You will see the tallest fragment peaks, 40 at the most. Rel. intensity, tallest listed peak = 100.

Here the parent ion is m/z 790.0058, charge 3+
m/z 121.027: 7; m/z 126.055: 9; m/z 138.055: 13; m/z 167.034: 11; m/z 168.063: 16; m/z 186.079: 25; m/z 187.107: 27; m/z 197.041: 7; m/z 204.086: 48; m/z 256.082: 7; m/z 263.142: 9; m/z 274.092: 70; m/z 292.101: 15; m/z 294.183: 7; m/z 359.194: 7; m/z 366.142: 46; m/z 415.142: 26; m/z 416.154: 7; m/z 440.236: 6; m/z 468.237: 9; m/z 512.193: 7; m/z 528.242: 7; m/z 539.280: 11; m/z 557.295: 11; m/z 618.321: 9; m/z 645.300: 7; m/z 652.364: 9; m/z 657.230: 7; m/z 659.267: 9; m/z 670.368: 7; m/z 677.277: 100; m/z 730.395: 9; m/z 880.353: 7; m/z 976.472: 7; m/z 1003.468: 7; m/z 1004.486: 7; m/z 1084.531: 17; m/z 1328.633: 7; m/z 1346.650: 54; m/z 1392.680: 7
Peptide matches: none found

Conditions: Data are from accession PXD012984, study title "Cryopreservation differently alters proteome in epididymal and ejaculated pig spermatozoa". The sample under study is from Sus scrofa domesticus. Experimental condition: material: spermatozoa. The protease here was trypsin. Spectra were acquired on TripleTOF 5600.